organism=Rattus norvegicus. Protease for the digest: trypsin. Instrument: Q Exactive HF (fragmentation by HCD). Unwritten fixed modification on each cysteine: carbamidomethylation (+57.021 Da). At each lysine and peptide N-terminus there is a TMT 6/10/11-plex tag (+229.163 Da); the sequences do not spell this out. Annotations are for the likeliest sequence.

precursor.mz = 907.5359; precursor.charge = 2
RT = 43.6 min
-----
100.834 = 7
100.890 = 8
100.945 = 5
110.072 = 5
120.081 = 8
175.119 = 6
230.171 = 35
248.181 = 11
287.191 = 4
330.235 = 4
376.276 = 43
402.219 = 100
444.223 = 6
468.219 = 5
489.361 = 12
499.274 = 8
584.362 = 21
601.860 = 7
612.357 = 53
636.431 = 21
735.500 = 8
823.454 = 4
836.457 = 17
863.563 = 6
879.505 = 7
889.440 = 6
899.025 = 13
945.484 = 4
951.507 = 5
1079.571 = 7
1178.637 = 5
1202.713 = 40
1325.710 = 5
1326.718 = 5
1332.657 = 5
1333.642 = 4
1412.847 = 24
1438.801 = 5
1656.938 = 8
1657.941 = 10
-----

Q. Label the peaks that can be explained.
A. 376.276 is y1 +K, 489.361 is y2 +I, 636.431 is y3 +F, 735.500 is y4 +V, 863.563 is y5 +Q, 1202.713 is y8 +PNQ, 601.860 is y8 2+, 1412.847 is y10 +PI, 287.191 is b1 +G, 402.219 is b2 +D, 499.274 is b3 +P, 612.357 is b4 +I, 823.454 is b6 +PN, 951.507 is b7 +Q, 1079.571 is b8 +Q, 1178.637 is b9 +V, 1325.710 is b10 +F, 1438.801 is b11 +I, 584.362 is a4, 899.025 is p-NH3 2+, 468.219 is internal-PNQQ, 120.081 is imm(F), 230.171 is intact tag, 1326.718 is b10 isotope

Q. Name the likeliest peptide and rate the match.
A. GDPIPNQQVFIK
Match probability: 0.99
Alternatives: none